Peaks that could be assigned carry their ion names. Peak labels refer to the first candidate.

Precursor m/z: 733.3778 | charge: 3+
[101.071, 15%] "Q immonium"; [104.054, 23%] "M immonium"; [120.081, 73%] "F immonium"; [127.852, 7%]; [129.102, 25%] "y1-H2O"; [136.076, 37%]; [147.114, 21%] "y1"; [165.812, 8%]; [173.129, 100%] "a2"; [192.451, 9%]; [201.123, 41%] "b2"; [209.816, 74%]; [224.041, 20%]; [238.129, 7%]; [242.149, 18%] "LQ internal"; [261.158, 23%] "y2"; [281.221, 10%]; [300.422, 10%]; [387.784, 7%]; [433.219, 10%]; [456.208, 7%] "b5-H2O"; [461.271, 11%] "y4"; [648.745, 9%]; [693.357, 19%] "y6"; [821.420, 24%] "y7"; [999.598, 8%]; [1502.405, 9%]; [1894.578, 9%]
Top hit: TVEGSLQIFTGMIQTMTVNK
Assignment confidence: fairly high, 90%
Mods: none; Formula: C95H160N24O31S2; Calculated monoisotopic mass: 2197.1123 Da; Precursor mass error: -0.3 ppm; Matched intensity: 63%; Backbone bonds with an ion: 6 of 19; Organism: Bacillus subtilis; Order not fixed by the main ion series: T1-V2, E3-I13, T15-M16, T17-V18

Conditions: Species sampled: Bacillus subtilis subsp. subtilis str. 168. Experimental condition: strain: 168. Proteins were proteolysed with trypsin. Spectra were acquired on Q Exactive.